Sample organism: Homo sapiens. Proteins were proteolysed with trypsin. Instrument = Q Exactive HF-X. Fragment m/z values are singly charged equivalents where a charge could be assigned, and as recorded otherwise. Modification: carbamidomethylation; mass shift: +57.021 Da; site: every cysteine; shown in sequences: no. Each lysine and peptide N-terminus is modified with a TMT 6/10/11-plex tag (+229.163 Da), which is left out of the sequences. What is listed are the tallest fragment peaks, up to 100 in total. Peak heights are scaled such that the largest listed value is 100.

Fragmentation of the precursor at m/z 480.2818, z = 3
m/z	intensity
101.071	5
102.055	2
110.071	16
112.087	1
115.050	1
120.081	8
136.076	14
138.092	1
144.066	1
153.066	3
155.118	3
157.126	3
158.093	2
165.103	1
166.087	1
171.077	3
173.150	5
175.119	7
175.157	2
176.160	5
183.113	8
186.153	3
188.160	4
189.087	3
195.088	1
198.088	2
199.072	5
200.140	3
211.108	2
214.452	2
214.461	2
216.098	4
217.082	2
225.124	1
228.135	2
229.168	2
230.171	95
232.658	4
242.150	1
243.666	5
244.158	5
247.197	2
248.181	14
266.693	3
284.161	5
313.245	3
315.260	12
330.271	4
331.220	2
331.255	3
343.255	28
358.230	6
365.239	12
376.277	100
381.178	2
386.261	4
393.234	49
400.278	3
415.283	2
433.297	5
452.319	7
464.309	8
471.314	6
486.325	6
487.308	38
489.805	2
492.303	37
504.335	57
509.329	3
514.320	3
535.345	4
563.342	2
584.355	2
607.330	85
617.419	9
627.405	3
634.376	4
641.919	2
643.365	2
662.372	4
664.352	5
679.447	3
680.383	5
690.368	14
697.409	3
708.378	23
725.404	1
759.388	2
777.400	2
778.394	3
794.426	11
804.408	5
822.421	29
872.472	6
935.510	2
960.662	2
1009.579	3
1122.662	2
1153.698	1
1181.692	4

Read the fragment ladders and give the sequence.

The precursor at m/z 480.2818, charge 3+, has a neutral mass of 1437.824 Da.

y series, read from the C-terminus, beginning at water plus a proton (19.018):
y1 376.277: +357.259 = K(+229.16)
y2 504.335: +128.058 = Q
y3 617.419: +113.084 = L/I
From the last y ion to the whole peptide (MH+): 821.41 = a gap that this step does not resolve

b ions, from the N-terminus, starting at a proton (1.007):
b1 393.234: +392.227 = Y with the terminal +229.16
b2 492.303: +99.069 = V
b3 607.330: +115.027 = D
b4 708.378: +101.048 = T
b5 822.421: +114.043 = N
b6 935.510: +113.089 = L/I
Mass difference, last b ion to MH+ minus H2O: 485.31 = a gap, perhaps K(+229.16) + Q

The assignment is YVDTNLQK, and calculation gives its mass as 1437.823 Da. The mass differences alone cannot distinguish L from I.

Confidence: confident, 99%
Identified fragments: 101.071 [imm(Q)], 136.076 [imm(Y)], 189.087 [internal-DT-CO], 198.088 [internal-TN-H2O], 199.072 [internal-DT-H2O], 200.140 [internal-NL-CO], 216.098 [internal-TN], 217.082 [internal-DT], 228.135 [internal-NL], 230.171 [whole tag], 242.150 [internal-LQ], 244.158 [y2-NH3^2], 365.239 [a1], 376.277 [y1], 393.234 [b1], 464.309 [a2], 486.325 [y2-H2O], 487.308 [y2-NH3], 492.303 [b2], 504.335 [y2], 607.330 [b3], 617.419 [y3], 680.383 [a4], 690.368 [b4-H2O], 708.378 [b4], 794.426 [a5], 804.408 [b5-H2O], 822.421 [b5], 935.510 [b6]